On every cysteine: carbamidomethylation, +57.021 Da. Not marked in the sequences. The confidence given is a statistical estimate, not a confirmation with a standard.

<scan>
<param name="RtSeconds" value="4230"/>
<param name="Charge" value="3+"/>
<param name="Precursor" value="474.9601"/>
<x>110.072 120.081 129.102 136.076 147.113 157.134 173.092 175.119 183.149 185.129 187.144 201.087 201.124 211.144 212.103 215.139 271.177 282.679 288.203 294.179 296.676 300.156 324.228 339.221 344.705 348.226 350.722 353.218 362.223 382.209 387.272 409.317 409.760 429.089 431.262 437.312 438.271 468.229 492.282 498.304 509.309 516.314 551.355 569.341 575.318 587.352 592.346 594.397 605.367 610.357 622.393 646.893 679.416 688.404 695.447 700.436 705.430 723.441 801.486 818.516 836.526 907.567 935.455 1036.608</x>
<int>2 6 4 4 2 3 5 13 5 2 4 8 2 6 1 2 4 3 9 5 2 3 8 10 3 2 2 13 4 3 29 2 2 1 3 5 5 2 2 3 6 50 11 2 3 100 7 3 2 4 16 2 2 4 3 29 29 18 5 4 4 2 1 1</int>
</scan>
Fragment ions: internal IA-CO (157.13) | internal AT (173.09) | y1+ (175.12) | a2+ (183.15) | internal IA (185.13) | internal TI-CO (187.14) | internal AE (201.09) | b2+ (211.14) | internal TI (215.14) | y2-NH3+ (271.18) | y2+ (288.20) | y5++ (294.18) | internal AEV (300.16) | b3+ (324.23) | y6++ (350.72) | y3+ (387.27) | a4+ (409.32) | b4+ (437.31) | internal PLLN (438.27) | y4-H2O+ (498.30) | internal PLLNA (509.31) | y4+ (516.31) | b5+ (551.36) | y5-H2O+ (569.34) | y5+ (587.35) | a6+ (594.40) | b6-NH3+ (605.37) | internal PLLNAT (610.36) | b6+ (622.39) | a7+ (695.45) | y6+ (700.44) | b7-H2O+ (705.43) | b7+ (723.44) | y7+ (801.49) | b8-H2O+ (818.52) | b8+ (836.53) | b9+ (907.57) | b10+ (1036.61)
Candidate: LPLLNATIAEVLR (98%)
Chemical formula: C65H115N17O18
Error: -1.5 ppm
Intensity explained: 83%
Protein: Steroid 21-hydroxylase (CYP21A2, P08686)

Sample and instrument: The sample was prepared from Homo sapiens. Experimental condition: clinical group: histologically normal; time: adult; material: adrenal gland; extract: SDS-PAGE gel protein fractionation; method: gel fractionation, LTQ Orbitrap Velos; fraction: 07. The proteins had been digested by trypsin. Fragmentation by HCD.